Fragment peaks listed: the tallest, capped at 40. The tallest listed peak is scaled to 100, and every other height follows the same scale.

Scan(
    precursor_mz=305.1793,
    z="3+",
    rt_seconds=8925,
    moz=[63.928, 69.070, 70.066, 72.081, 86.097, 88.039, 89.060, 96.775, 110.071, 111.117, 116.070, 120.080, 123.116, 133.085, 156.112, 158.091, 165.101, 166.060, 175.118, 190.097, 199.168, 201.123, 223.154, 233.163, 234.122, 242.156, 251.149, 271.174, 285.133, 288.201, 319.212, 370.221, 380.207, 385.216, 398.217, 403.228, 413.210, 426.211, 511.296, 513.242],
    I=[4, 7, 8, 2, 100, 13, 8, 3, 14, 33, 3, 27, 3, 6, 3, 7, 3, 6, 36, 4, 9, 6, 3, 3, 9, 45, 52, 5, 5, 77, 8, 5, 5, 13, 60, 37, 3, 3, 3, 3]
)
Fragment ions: 175.118: y_1 +R; 288.201: y_2 +L; 403.228: y_3 +D; 251.149: b_2 +HI; 511.296: b_4 +LF; 158.091: y_1-NH3; 271.174: y_2-NH3; 385.216: y_3-H2O; 223.154: a_2; 86.097: imm L/I; 88.039: imm D; 110.071: imm H; 120.080: imm F
Putative peptide: HILFDLR
Certainty: 0.80
Lower-ranked matches: HIFLDLR [0.10]
The order of two neighbouring residues is in doubt.
Observed mass: 912.516 Da

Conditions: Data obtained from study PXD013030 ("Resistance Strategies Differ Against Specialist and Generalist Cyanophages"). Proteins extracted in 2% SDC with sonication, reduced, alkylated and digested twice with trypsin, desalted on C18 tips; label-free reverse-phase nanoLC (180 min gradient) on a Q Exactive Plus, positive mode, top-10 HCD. The sample: organism: Synechococcus; treatment: cyanophage infection. Enzyme used for proteolysis: trypsin. Ion dissociation was performed by HCD.